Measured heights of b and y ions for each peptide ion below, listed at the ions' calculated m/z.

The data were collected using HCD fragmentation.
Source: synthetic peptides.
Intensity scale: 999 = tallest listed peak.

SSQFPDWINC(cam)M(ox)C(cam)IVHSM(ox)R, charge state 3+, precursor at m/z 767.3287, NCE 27
[175.119, 20] [y1]  [303.130, 180] [b3]  [409.186, 50] [y3]  [450.198, 140] [b4]  [546.245, 100] [y4]  [645.314, 40] [y5]  [670.272, 100] [y10++]  [726.814, 80] [y11++]
[758.398, 100] [y6]  [819.854, 130] [y12++]  [877.367, 80] [y13++]  [925.894, 999] [y14++]  [999.428, 330] [y15++]  [1225.495, 20] [y9]  [1339.537, 70] [y10]

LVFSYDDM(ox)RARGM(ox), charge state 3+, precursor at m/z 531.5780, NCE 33
[166.053, 69] [y1]  [213.160, 264] [b2]  [377.178, 125] [y6++]  [434.692, 69] [y7++]  [492.205, 42] [y8++]  [573.737, 111] [y9++]  [617.253, 305] [y10++]  [690.787, 999] [y11++]
[740.321, 111] [y12++]

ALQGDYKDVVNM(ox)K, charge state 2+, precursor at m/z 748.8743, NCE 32
[147.113, 350] [y1]  [185.128, 869] [b2]  [294.148, 623] [y2]  [313.187, 389] [b3]  [370.208, 104] [b4]  [408.191, 895] [y3]  [425.229, 39] [y7++]  [446.214, 26] [b8++]
[485.235, 260] [b5]  [495.748, 39] [b9++]  [506.760, 156] [y8++]  [507.260, 441] [y4]  [545.282, 26] [b10++]  [564.274, 52] [y9++]  [592.784, 246] [y10++]  [602.304, 78] [b11++]
[606.328, 389] [y5]  [648.299, 999] [b6]  [656.814, 714] [y11++]  [675.822, 39] [b12++]  [713.356, 311] [y12++]  [721.355, 467] [y6]  [776.394, 52] [b7]  [849.450, 260] [y7]
[891.421, 467] [b8]  [990.489, 389] [b9]  [1012.513, 376] [y8]  [1089.557, 337] [b10]  [1127.540, 143] [y9]  [1184.562, 804] [y10]  [1203.600, 156] [b11]  [1312.620, 130] [y11]
[1350.636, 39] [b12]

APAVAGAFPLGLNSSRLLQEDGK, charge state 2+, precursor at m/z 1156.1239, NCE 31
[169.097, 190] [b2]  [204.134, 80] [y2]  [240.134, 330] [b3]  [319.161, 90] [y3]  [339.203, 400] [b4]  [410.240, 170] [b5]  [448.204, 90] [y4]  [467.261, 270] [b6]
[538.298, 370] [b7]  [576.262, 90] [y5]  [685.367, 350] [b8]  [689.346, 50] [y6]  [813.944, 160] [y15++]  [887.478, 140] [y16++]  [895.504, 30] [b10]  [922.997, 30] [y17++]
[951.508, 130] [y18++]  [952.525, 50] [b11]  [958.532, 30] [y8]  [987.026, 170] [y19++]  [1036.560, 60] [y20++]  [1054.560, 50] [b21++]  [1072.079, 50] [y21++]  [1120.605, 40] [y22++]
[1132.596, 50] [y10]  [1179.652, 20] [b13]  [1246.639, 140] [y11]  [1359.723, 50] [y12]  [1416.744, 180] [y13]  [1529.828, 60] [y14]  [1626.881, 999] [y15]  [1735.985, 40] [b18]
[1773.949, 220] [y16]  [1902.008, 190] [y18]  [1973.045, 120] [y19]

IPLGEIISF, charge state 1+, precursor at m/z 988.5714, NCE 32
[211.144, 240] [b2]  [253.118, 30] [y2]  [324.228, 60] [b3]  [366.202, 20] [y3]  [381.250, 80] [b4]  [510.292, 999] [b5]  [623.376, 619] [b6]  [736.460, 100] [b7]
[823.492, 30] [b8]  [875.487, 60] [y8]

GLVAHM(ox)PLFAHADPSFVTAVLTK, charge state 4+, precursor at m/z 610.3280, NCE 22
[171.113, 10] [b2]  [248.160, 30] [y2]  [316.703, 130] [y6++]  [361.245, 40] [y3]  [366.237, 120] [y7++]  [418.228, 10] [b8++]  [439.771, 60] [y8++]  [460.313, 90] [y4]
[531.350, 180] [y5]  [602.971, 40] [b17+++]  [631.329, 20] [b12++]  [632.398, 669] [y6]  [636.654, 110] [b18+++]  [654.345, 60] [y18+++]  [688.843, 140] [b13++]  [693.356, 10] [b20+++]
[723.710, 30] [y20+++]  [731.466, 200] [y7]  [737.369, 30] [b14++]  [756.733, 150] [y21+++]  [780.885, 440] [b15++]  [802.428, 10] [y15++]  [854.419, 999] [b16++]  [878.535, 40] [y8]
[903.953, 230] [b17++]  [954.477, 10] [b18++]  [989.996, 10] [b19++]

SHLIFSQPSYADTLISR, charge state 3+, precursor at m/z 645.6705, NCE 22
[225.098, 20] [b2]  [262.151, 70] [y2]  [338.182, 30] [b3]  [343.187, 30] [b6++]  [375.235, 100] [y3]  [407.216, 30] [b7++]  [451.266, 90] [b4]  [469.751, 50] [y8++]
[488.319, 50] [y4]  [499.259, 100] [b9++]  [561.793, 999] [y10++]  [580.790, 40] [b10++]  [589.367, 80] [y5]  [598.335, 110] [b5]  [616.309, 110] [b11++]  [685.367, 60] [b6]
[704.394, 430] [y6]  [724.346, 70] [b13++]  [775.431, 410] [y7]  [780.888, 40] [b14++]  [799.415, 30] [y14++]  [813.425, 440] [b7]  [837.430, 80] [b15++]  [938.494, 280] [y8]
[997.510, 80] [b9]  [1025.526, 110] [y9]  [1122.579, 280] [y10]

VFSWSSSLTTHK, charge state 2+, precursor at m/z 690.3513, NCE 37
[147.113, 170] [y1]  [247.144, 649] [b2]  [284.172, 669] [y2]  [334.176, 260] [b3]  [385.219, 370] [y3]  [486.267, 420] [y4]  [567.283, 30] [y10++]  [599.351, 190] [y5]
[686.383, 240] [y6]  [773.415, 460] [y7]  [860.447, 999] [y8]  [1046.526, 270] [y9]  [1133.559, 589] [y10]  [1280.627, 40] [y11]

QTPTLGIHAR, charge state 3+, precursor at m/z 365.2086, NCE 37
[175.119, 490] [y1]  [192.111, 400] [y3++]  [230.114, 50] [b2]  [246.156, 390] [y2]  [248.653, 60] [y4++]  [277.164, 100] [y5++]  [333.706, 90] [y6++]  [383.215, 559] [y3]
[496.299, 150] [y4]  [553.320, 999] [y5]  [666.405, 400] [y6]  [767.452, 330] [y7]

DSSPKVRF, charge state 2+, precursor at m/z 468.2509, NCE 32
[166.086, 140] [y1]  [203.066, 170] [b2]  [275.179, 30] [y4++]  [322.187, 70] [y2]  [323.705, 679] [y5++]  [367.221, 310] [y6++]  [385.711, 40] [b7++]  [410.737, 170] [y7++]
[421.256, 220] [y3]  [549.351, 240] [y4]  [646.404, 999] [y5]  [733.436, 240] [y6]

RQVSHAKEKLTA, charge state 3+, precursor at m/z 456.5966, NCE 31
[191.103, 953] [y2]  [285.167, 92] [b2]  [304.667, 999] [b5++]  [340.185, 200] [b6++]  [380.732, 184] [y7++]  [384.235, 400] [b3]  [404.233, 246] [b7++]  [468.754, 292] [b8++]
[471.267, 676] [b4]  [532.802, 523] [b9++]  [561.324, 169] [y5]  [589.344, 861] [b10++]  [608.326, 400] [b5]  [679.363, 200] [b6]  [689.419, 323] [y6]  [760.456, 184] [y7]

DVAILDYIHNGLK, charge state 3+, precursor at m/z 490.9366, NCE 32
[147.113, 214] [y1]  [215.103, 856] [b2]  [284.664, 36] [y5++]  [286.140, 285] [b3]  [317.218, 36] [y3]  [341.206, 71] [y6++]  [422.737, 250] [y7++]  [431.261, 321] [y4]
[480.251, 250] [y8++]  [536.793, 500] [y9++]  [568.320, 678] [y5]  [593.335, 143] [y10++]  [628.854, 107] [y11++]  [681.404, 392] [y6]  [844.468, 428] [y7]  [959.495, 999] [y8]
[1072.579, 714] [y9]

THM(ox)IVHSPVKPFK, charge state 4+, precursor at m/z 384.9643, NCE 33
[147.113, 400] [y1]  [196.121, 460] [y3++]  [239.114, 589] [b2]  [294.181, 629] [y2]  [313.852, 30] [y8+++]  [358.229, 170] [y6++]  [368.184, 240] [b6++]  [386.149, 350] [b3]
[391.234, 999] [y3]  [401.745, 80] [y7++]  [411.700, 220] [b7++]  [415.225, 20] [b11+++]  [460.226, 120] [b8++]  [470.274, 90] [y8++]  [499.233, 240] [b4]  [509.761, 20] [b9++]
[519.329, 150] [y4]  [519.808, 40] [y9++]  [576.350, 10] [y10++]  [598.302, 160] [b5]  [618.397, 60] [y5]  [715.450, 140] [y6]  [735.361, 30] [b6]  [802.482, 70] [y7]
[822.393, 40] [b7]